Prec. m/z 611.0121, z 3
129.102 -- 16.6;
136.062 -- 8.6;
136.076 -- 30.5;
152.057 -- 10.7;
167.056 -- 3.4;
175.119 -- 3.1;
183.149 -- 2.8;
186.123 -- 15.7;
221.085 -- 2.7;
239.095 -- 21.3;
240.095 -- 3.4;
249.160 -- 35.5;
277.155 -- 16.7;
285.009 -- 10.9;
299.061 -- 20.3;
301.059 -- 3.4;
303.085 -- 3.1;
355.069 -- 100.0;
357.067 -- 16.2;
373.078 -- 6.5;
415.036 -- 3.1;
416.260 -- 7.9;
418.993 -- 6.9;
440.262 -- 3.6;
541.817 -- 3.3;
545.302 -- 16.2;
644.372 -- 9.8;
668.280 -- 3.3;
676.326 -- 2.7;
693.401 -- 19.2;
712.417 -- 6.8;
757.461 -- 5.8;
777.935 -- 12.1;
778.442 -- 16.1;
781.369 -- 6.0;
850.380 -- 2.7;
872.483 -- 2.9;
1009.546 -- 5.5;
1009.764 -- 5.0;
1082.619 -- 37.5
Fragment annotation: y1 +R 175.119, y4 +AVA 416.260, y5 +E 545.302, y6 +V 644.372, y7 +L 757.461, y8 +D 872.483, y10 +PI 1082.619, y10^2 541.817, y14^2 712.417, y15^2 +M 777.935, b2 +YL 277.155, a2 249.160, immonium Y 136.076, y15^2+i 778.442
Sequences that fit: {"YLMGVGKPIDLVEAVAR": 0.99}
Molecular formula: C83H139N21O23S
Monoisotopic mass: 1830.0073 Da
Intensity explained: 40%
Bond coverage: 9 of 16
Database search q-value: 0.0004
Protein match: Queuine tRNA-ribosyltransferase (tgt, Q9A7Y1)
Protein positions: 245-261
Protein's organism: Caulobacter vibrioides
Measured neutral mass: 1830.014 Da
Order not fixed by the main ion series: Y1-L2, G4-K7, P8-I9, A14-A16

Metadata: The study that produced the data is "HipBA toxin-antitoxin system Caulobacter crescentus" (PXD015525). The sample comes from Caulobacter vibrioides NA1000. Sample details: strain: NA1000; material: cells; genotype: wild type; time: exponential phase; medium: PYE; extract: SCX fraction, IMAC phosphopeptide enrichment. Proteolysis was carried out with trypsin. Tandem mass spectra were obtained on Q Exactive by means of HCD fragmentation.